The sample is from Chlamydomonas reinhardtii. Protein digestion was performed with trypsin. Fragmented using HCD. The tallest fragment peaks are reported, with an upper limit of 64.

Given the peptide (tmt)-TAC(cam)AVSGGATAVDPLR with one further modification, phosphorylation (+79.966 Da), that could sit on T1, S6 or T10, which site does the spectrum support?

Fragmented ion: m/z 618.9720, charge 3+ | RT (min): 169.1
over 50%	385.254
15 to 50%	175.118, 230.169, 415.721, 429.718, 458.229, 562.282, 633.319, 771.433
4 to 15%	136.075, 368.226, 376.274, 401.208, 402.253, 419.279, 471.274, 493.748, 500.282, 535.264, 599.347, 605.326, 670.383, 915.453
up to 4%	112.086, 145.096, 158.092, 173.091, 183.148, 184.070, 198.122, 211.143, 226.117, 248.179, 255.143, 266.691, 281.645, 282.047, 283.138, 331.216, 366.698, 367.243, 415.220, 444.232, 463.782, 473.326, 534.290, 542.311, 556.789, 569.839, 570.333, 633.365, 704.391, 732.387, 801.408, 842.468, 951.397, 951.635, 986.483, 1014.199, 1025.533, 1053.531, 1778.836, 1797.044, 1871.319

S6 accounts for y_7 at 771.433 and y_8 at 842.468, which T10 cannot do. Evidence: b_2 at 402.253, b_3 at 562.282 and b_4 at 633.319. Fits S6. Does not fit T1. The modification lies on S6, hence (tmt)-TAC(cam)AVS(ph)GGATAVDPLR.

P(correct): 0.99
Peak identities: 385.254 [y_3]; 633.319 [b_4]; 175.118 [y_1]; 562.282 [b_3]; 771.433 [y_7]; 230.169 [cleaved tag]; 915.453 [b_8-H3PO4]; 670.383 [y_6]; 599.347 [y_5]; 368.226 [y_3-NH3]; 402.253 [b_2]; 605.326 [a_4]; 500.282 [y_4]; 173.091 [int. AT]; 145.096 [int. AT-CO]; 331.216 [b_1]; 534.290 [a_3]; 282.047 [int. S(ph)GG]; 158.092 [y_1-NH3]; 1025.533 [y_11-H3PO4]; 732.387 [b_5]; 211.143 [int. PL]; 183.148 [int. PL-CO]; 112.086 [imm R-NH3]; 801.408 [b_6-H3PO4]; 367.243 [y_3-H2O]; 986.483 [b_9-H3PO4]; 704.391 [a_5]; 842.468 [y_8]